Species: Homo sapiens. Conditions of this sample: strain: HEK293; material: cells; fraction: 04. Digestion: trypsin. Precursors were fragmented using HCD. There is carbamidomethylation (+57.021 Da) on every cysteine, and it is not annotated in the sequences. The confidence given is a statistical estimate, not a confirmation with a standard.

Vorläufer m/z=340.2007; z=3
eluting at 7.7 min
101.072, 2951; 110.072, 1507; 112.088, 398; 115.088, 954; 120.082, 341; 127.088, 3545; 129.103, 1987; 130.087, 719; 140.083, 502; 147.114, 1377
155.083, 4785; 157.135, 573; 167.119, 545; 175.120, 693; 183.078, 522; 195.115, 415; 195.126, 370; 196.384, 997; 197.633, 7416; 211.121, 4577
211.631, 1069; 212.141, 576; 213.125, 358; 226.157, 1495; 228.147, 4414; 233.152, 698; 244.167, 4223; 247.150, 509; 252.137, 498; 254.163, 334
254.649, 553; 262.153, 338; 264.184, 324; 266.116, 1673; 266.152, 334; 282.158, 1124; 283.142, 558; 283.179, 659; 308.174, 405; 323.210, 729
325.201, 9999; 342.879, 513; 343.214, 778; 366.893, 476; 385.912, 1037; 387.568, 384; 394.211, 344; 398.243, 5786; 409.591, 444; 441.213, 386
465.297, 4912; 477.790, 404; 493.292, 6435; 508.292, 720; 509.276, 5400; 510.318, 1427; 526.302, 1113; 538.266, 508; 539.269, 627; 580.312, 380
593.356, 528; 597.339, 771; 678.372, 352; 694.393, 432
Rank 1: ARPPAQGPPK (confidence 99%)
Modified residues: none; Molecular formula: C45H75N15O12; Calculated monoisotopic mass: 1017.5720 Da; Precursor error: +8.1 ppm; Protein's organism: Homo sapiens; Order taken from the database: A1-R2
Assignments: 101.072 [imm Q] | 112.088 [imm R-NH3] | 127.088 [internal GP-CO] | 129.103 [y1-H2O] | 130.087 [y1-NH3] | 147.114 [y1] | 155.083 [internal GP] | 167.119 [internal PP-CO] | 195.115 [internal PP] | 211.121 [b2-NH3] | 211.631 [b4++] | 226.157 [y2-H2O] | 228.147 [b2] | 244.167 [y2] | 247.150 [b5++] | 252.137 [internal GPP] | 254.163 [internal RP] | 266.152 [internal PPA] | 283.142 [internal QGP] | 308.174 [b3-NH3] | 323.210 [y3-H2O] | 325.201 [b3] | 394.211 [internal PPAQ] | 398.243 [y4] | 465.297 [a5] | 493.292 [b5] | 509.276 [y5-NH3] | 526.302 [y5] | 580.312 [y6-NH3] | 597.339 [y6] | 678.372 [b7] | 694.393 [y7]